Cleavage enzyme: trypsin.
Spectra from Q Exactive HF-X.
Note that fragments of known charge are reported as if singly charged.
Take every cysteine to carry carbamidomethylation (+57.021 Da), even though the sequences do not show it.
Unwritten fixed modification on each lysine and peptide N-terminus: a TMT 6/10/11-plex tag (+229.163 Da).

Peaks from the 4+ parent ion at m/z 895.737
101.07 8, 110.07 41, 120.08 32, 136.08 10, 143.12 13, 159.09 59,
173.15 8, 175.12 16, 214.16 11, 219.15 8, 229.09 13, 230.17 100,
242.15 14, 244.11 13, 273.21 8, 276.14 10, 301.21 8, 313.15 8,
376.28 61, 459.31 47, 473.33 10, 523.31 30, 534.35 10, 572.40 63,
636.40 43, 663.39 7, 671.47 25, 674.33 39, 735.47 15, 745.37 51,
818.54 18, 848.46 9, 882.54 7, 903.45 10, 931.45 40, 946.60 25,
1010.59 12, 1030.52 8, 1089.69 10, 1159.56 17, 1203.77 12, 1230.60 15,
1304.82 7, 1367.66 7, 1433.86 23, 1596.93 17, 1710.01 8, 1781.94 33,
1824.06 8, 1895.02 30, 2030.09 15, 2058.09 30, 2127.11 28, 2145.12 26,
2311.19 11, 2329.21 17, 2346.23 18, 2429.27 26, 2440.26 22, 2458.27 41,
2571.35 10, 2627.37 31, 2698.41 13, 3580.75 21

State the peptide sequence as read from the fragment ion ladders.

The precursor at m/z 895.737, charge 4+, has a neutral mass of 3578.919 Da.

y ladder, starting at 19.018 for water plus a proton, read from the C-terminus:
y1 376.28: +357.26 = K(+229.16)
y2 523.31: +147.03 = M(+15.99)
y3 636.40: +113.09 = L/I
y4 735.47: +99.07 = V
y5 882.54: +147.07 = F
y ion 1010.59: +128.05 = a gap, perhaps Q, or A + G
From: last y ion; to: whole peptide (MH+); difference: 2569.34 = an unread stretch

b series, N-terminal end first, starting from the mass of a proton (1.007):
b1 301.21: +300.20 = A with the terminal +229.16
b ion 674.33: +373.12 = an unread stretch
b ion 745.37: +71.04 = A
b ion 931.45: +186.08 = W
b ion 1030.52: +99.07 = V
b ion 1159.56: +129.04 = E
b ion 1230.60: +71.04 = A
b ion 1367.66: +137.06 = H
b ion 1781.94: +414.28 = a gap, perhaps G + K(+229.16)
b ion 1895.02: +113.08 = L/I
b ion 2058.09: +163.07 = Y
b ion 2145.12: +87.03 = S
b ion 2329.21: +184.09 = a gap, perhaps P + S
b ion 2627.37: +298.16 = an unread stretch
b ion 2698.41: +71.04 = A

The complement of y 1010.59 lies 241.13 from b 2329.21: a gap, perhaps L/I + Q
The complement of y 1010.59 lies 57.03 from b 2627.37: G

Reading, N- to C-terminus: A<373.12>AWVEAH<414.28>LYS<184.09><241.13>GAFVLM(ox)K (unresolved stretches are given as masses). L = Leu or Ile.

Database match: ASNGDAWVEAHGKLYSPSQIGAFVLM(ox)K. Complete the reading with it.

SNGD accounts for the 373.12 gap (calc. 373.123).
GK(tmt) accounts for the 414.28 gap (calc. 414.279).
PS accounts for the 184.09 gap (calc. 184.085).
QI accounts for the 241.13 gap (calc. 241.143).
Whole peptide: calculated 3578.916 Da, measured 3578.919.

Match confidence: 99%
Ions assigned: 376.28 [y1], 523.31 [y2], 636.40 [y3], 735.47 [y4], 882.54 [y5], 1010.59 [y7], 301.21 [b1], 674.33 [b5], 745.37 [b6], 931.45 [b7], 1030.52 [b8], 1159.56 [b9], 1230.60 [b10], 1367.66 [b11], 1781.94 [b13], 1895.02 [b14], 2058.09 [b15], 2145.12 [b16], 2329.21 [b18], 2627.37 [b21], 2698.41 [b22], 459.31 [y2-CH4SO], 572.40 [y3-CH4SO], 671.47 [y4-CH4SO], 818.54 [y5-CH4SO], 946.60 [y7-CH4SO], 2127.11 [b16-H2O], 2311.19 [b18-H2O], 2440.26 [b19-NH3], 273.21 [a1], 903.45 [a7], 2030.09 [a15], 214.16 [internal QI-CO], 242.15 [internal QI], 276.14 [internal GAF], 313.15 [internal PSQ], 101.07 [Imm-Q], 110.07 [Imm-H], 120.08 [Imm-F], 136.08 [Imm-Y], 159.09 [Imm-W], 230.17 [tag ion]